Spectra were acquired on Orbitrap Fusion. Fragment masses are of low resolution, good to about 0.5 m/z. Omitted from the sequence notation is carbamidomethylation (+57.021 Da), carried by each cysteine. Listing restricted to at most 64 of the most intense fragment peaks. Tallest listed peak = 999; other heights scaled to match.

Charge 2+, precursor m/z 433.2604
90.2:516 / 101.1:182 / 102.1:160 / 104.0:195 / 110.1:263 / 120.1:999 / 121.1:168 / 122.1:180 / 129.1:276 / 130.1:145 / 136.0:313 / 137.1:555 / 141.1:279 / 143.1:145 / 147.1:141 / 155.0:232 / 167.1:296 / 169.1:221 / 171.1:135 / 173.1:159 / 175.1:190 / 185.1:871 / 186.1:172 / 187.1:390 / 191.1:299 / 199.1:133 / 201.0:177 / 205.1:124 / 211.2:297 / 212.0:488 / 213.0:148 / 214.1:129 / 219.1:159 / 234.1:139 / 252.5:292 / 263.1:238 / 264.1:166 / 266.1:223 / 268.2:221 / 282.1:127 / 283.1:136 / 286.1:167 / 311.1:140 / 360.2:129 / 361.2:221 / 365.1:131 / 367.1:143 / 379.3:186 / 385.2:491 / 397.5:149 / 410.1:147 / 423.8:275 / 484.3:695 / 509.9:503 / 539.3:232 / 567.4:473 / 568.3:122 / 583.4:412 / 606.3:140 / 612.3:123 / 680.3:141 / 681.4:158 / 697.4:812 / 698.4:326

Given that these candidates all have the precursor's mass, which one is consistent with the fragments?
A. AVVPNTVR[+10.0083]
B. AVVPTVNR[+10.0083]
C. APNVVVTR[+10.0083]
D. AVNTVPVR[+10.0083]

Option C: APNVVVTR[+10.0083].

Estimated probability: 0.99
Annotated peaks: y1 = 185.1, y2 = 286.1, y3 = 385.2, y4 = 484.3, y5 = 583.4, y6 = 697.4, b2 = 169.1, b3 = 283.1, b7 = 681.4, y2-18 = 268.2, b3-17 = 266.1, a2 = 141.1, y6 iso1 = 698.4